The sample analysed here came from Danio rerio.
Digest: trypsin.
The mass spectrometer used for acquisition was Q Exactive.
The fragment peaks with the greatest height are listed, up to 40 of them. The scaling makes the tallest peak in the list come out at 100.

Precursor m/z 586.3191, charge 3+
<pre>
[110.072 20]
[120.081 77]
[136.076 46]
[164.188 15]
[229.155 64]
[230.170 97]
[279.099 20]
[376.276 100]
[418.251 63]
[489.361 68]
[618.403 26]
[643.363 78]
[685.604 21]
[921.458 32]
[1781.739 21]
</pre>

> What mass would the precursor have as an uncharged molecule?
That works out to 1755.935 Da: (m/z − 1.00728) × 3.

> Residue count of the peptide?
Residues: 11.

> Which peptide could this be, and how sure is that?
(tmt)-STPQYDAFELK(tmt) (99%)

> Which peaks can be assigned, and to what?
y1 at 376.276, y2 at 489.361, y3 at 618.403, b2 at 418.251, b4 at 643.363, b6 at 921.458, int(YD) at 279.099, Imm-F at 120.081, Imm-Y at 136.076, intact tag at 230.170

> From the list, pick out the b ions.
b2, b4 and b6.

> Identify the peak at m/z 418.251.
m/z: 418.251 | Ion: b2 | Description: the first 2 residues (ST), charge 1+

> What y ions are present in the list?
y1, y2 and y3.